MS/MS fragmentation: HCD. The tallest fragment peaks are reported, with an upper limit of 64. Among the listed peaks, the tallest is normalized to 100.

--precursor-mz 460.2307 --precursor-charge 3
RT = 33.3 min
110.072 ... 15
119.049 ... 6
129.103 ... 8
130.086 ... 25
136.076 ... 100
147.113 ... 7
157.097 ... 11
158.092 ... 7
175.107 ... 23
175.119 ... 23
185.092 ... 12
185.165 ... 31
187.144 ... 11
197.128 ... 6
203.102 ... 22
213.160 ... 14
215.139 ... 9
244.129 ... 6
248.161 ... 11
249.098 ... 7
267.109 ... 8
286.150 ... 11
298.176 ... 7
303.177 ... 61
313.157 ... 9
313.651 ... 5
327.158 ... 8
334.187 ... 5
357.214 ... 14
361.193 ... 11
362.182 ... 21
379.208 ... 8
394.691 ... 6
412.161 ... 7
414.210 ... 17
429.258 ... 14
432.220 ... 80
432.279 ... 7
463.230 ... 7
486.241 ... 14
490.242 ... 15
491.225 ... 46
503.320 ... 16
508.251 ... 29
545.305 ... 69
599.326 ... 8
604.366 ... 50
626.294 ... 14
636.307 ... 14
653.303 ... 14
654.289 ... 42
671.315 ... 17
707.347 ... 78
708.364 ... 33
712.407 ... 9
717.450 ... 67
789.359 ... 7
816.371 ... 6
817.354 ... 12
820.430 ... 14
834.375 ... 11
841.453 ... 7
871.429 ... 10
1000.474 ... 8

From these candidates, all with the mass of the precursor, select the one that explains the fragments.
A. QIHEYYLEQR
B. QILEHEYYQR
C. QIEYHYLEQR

Answer: A

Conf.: confident, 99%
Fragment assignments:
110.07	imm H
136.08	imm Y
158.09	y1-NH3+
175.12	y1+
249.10	int(HE-H2O)
267.11	int(HE)
286.15	y2-NH3+
303.18	y2+
327.16	b5-H2O++
362.18	b3-NH3+
379.21	b3+
414.21	y3-H2O+
432.22	y3+
490.24	b4-H2O+
491.23	b4-NH3+
508.25	b4+
545.31	y4+
653.30	b5-H2O+
654.29	b5-NH3+
671.32	b5+
708.36	y5+
816.37	b6-H2O+
817.35	b6-NH3+
834.38	b6+
871.43	y6+
1000.47	y7+